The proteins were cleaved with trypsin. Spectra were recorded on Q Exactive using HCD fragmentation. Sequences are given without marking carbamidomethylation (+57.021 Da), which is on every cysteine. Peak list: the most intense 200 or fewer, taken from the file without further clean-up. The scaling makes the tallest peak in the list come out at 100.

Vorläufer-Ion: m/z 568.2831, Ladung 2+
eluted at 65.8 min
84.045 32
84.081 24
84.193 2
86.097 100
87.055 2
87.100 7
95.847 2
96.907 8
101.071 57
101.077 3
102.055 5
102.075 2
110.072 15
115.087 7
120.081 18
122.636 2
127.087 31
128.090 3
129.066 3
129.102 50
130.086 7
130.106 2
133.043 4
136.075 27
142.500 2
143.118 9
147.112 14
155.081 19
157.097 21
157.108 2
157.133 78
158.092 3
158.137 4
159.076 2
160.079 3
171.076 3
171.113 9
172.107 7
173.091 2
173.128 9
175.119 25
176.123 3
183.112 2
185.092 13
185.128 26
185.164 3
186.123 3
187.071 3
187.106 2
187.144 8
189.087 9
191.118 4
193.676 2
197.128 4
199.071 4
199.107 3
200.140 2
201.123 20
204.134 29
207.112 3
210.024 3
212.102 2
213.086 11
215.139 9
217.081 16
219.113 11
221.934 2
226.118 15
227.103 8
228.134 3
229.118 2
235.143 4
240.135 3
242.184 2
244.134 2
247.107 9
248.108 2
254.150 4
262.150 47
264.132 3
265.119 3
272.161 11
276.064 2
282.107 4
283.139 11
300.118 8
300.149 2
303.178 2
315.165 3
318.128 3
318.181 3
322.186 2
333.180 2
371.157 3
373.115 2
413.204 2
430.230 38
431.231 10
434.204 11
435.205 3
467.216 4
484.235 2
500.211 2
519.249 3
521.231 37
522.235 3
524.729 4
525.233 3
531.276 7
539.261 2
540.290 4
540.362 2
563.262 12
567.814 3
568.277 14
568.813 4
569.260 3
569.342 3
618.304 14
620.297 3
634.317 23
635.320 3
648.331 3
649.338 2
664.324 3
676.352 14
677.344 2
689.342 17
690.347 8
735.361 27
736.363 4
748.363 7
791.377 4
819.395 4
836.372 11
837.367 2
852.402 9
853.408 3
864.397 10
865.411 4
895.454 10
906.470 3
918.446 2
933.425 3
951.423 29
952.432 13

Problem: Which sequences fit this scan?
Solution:
- ALSETLSGDSR 99%

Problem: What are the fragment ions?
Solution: [(84.045, "E-H2O immonium"), (86.097, "L/I immonium"), (87.100, "L/I immonium isotope"), (102.055, "E immonium"), (157.108, "y1-H2O"), (157.133, "a2"), (158.092, "y1-NH3"), (158.137, "a2 isotope"), (175.119, "y1"), (176.123, "y1 isotope"), (185.128, "b2"), (254.150, "b3-H2O"), (262.150, "y2"), (272.161, "b3"), (300.118, "internal SET-H2O"), (318.128, "internal SET"), (434.204, "y4"), (435.205, "y4 isotope"), (467.216, "y9-H2O^2"), (484.235, "b5-H2O"), (521.231, "y5"), (522.235, "y5 isotope"), (634.317, "y6"), (635.320, "y6 isotope"), (735.361, "y7"), (736.363, "y7 isotope"), (864.397, "y8"), (933.425, "y9-H2O"), (951.423, "y9"), (952.432, "y9 isotope")]

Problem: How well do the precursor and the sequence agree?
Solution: The m/z should be 568.2831 in theory, so the error is 0.0 ppm.

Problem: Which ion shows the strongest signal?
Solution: mz=86.097; ion=L/I immonium; description=the immonium ion of leucine or isoleucine

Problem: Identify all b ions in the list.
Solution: b2 and b3.

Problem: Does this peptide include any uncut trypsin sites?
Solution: Missed sites: 0.